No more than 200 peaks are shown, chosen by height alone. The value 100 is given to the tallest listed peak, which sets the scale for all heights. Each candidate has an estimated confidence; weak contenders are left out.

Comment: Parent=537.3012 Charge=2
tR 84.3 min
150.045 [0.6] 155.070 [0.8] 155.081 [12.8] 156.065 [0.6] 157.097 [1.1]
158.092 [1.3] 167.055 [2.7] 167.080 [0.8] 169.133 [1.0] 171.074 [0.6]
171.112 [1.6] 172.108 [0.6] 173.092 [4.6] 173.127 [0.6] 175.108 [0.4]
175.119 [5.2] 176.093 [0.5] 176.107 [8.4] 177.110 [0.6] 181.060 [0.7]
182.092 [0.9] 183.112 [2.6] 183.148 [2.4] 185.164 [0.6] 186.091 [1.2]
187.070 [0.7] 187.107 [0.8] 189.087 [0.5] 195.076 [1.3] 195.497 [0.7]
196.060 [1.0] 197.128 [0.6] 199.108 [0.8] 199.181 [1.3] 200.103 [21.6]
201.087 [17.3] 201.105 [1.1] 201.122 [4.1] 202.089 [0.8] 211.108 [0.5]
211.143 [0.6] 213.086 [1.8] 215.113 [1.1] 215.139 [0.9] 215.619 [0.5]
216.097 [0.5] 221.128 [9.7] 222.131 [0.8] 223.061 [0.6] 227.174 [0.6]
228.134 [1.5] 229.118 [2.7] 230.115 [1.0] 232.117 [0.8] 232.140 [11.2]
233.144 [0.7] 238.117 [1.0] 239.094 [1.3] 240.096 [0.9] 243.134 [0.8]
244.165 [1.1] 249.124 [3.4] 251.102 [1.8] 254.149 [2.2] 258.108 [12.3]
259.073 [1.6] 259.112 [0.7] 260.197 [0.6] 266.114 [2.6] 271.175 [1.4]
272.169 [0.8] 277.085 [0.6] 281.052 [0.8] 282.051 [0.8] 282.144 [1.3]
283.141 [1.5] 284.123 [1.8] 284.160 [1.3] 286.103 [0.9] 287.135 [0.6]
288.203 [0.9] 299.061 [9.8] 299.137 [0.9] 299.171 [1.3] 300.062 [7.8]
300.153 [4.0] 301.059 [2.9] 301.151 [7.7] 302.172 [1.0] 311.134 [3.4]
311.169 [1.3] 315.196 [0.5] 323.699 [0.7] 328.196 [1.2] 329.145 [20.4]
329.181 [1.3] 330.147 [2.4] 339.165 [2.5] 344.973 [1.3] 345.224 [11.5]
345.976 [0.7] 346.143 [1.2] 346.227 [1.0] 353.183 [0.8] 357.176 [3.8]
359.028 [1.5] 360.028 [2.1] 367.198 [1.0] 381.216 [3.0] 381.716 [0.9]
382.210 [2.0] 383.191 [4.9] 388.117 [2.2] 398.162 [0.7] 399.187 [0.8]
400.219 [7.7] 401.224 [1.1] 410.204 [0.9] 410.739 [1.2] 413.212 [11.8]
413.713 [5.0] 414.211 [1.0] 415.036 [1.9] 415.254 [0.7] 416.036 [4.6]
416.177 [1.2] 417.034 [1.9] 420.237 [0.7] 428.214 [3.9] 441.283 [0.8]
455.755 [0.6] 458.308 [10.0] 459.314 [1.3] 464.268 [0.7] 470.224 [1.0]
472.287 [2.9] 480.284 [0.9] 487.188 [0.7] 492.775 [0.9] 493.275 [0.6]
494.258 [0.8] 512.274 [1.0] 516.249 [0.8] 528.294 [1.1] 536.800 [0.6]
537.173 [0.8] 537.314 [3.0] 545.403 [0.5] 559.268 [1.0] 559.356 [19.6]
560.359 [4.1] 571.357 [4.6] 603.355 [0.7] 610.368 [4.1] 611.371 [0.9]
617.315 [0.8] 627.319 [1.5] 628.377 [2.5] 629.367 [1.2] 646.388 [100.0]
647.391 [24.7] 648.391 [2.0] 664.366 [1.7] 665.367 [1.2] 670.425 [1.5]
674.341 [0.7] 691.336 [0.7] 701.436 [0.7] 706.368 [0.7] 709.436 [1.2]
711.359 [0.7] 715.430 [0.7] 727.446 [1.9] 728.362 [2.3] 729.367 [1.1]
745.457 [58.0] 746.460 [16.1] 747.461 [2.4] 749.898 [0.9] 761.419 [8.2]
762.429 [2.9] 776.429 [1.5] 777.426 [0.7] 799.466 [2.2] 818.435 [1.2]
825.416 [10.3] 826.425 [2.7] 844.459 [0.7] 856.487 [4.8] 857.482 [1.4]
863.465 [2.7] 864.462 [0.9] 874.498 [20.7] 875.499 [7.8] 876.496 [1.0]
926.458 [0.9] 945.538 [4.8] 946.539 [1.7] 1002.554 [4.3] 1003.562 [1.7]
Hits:
1. AGAEVSTLLGR: 99%
Elemental formula: C45H80N14O16
Precursor mass error: +0.2 ppm
Share of listed intensity explained: 66%
Specificity: one end was not made by the enzyme
Fragment assignments: 646.388 [y6+]; 745.457 [y7+]; 647.391 [y6+ M+1]; 200.103 [b3+]; 874.498 [y8+]; 329.145 [b4+]; 559.356 [y5+]; 201.087 [int(AE)]; 746.460 [y7+ M+1]; 258.108 [int(GAE)]; 345.224 [y3+]; 232.140 [y2+]; 458.308 [y4+]; 875.499 [y8+ M+1]; 301.151 [a4+]; 400.219 [a5+]; 175.119 [y1+]; 945.538 [y9+]; 856.487 [y8-H2O+]; 173.092 [int(AE-CO)]; 1002.554 [y10+]; 201.122 [int(EV-CO)]; 560.359 [y5+ M+1]; 300.153 [int(AEV)]; 428.214 [b5+]; 357.176 [int(GAEV)]; 311.134 [b4-H2O+]; 229.118 [int(EV)]; 628.377 [y6-H2O+]; 747.461 [y7+ M+2]; 330.147 [b4+ M+1]; 648.391 [y6+ M+2]; 727.446 [y7-H2O+]; 1003.562 [y10+ M+1]; 946.539 [y9+ M+1]; 171.112 [int(LG)]; 271.175 [y5-H2O++]; 284.160 [int(STL-H2O)]; 459.314 [y4+ M+1]; 199.181 [int(LL-CO)]; 158.092 [y1-NH3+]; 282.144 [int(AEV-H2O)]; 629.367 [y6-NH3+]; 328.196 [y3-NH3+]; 201.105 [b3+ M+1]; 215.113 [y2-NH3+]; 401.224 [a5+ M+1]; 528.294 [precursor-H2O++]; 346.227 [y3+ M+1]; 302.172 [int(STL)]; 876.496 [y8+ M+2]; 215.139 [int(TL)]; 182.092 [b3-H2O+]; 410.204 [b5-H2O+]; 240.096 [int(GAE-H2O)]; 492.775 [y10-H2O++]; 441.283 [y4-NH3+]; 202.089 [int(AE) M+1]; 187.107 [int(VS)]; 323.699 [y6++]; 415.254 [int(STLL)]; 233.144 [y2+ M+1]; 259.112 [int(GAE) M+1]; 464.268 [y9-H2O++]; 493.275 [y10-H2O++ M+1]; 227.174 [int(LL)]; 197.128 [int(TL-H2O)]; 171.074 [int(ST-H2O)]; 172.108 [a3+]; 189.087 [int(ST)]; 211.108 [int(EV-H2O)]

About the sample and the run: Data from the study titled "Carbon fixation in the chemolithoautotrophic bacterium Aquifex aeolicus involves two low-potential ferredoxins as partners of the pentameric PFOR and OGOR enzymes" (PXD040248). Material from Aquifex aeolicus was analysed. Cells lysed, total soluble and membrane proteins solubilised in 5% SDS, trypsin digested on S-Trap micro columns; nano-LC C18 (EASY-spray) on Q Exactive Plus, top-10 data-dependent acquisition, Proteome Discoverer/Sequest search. The sample: strain: VF5; material: cells; medium: SME mineral medium with thiosulfate under H2/CO2; time: late exponential phase; extract: total protein extract (5% SDS), S-Trap digestion. The proteins had been digested by trypsin. The technique used to fragment the peptides was HCD.